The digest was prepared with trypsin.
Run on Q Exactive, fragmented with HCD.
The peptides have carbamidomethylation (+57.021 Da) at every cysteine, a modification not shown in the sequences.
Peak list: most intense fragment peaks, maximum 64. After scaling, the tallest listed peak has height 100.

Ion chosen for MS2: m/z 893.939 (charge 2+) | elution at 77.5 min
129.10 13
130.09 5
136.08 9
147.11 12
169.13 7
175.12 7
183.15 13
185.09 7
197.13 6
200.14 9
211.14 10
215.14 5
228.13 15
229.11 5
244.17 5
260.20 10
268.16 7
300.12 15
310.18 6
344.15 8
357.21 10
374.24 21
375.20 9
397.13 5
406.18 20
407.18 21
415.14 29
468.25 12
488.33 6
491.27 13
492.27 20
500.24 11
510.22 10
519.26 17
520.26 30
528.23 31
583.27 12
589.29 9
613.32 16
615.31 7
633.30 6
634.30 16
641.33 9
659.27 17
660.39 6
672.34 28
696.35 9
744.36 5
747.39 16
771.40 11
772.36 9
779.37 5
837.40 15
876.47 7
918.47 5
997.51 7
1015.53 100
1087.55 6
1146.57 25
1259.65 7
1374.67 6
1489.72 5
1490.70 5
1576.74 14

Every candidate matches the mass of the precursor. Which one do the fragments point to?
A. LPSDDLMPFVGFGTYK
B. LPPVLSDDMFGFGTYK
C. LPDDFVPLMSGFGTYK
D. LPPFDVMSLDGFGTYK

A

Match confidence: almost certain, 99%
Peak annotations: 147.11 y_1+; 310.18 y_2+; 468.25 y_4+; 615.31 y_5+; 672.34 y_6+; 771.40 y_7+; 918.47 y_8+; 1015.53 y_9+; 1146.57 y_10+; 1259.65 y_11+; 1374.67 y_12+; 1576.74 y_14+; 837.40 y_15++; 211.14 b_2+; 528.23 b_5+; 772.36 b_7+; 129.10 y_1-H2O+; 130.09 y_1-NH3+; 997.51 y_9-H2O+; 510.22 b_5-H2O+; 183.15 a_2+; 500.24 a_5+; 744.36 a_7+; 185.09 int PS; 300.12 int PSD; 344.15 int DDL; 415.14 int PSDD; 659.27 int PSDDLM; 136.08 imm(Y)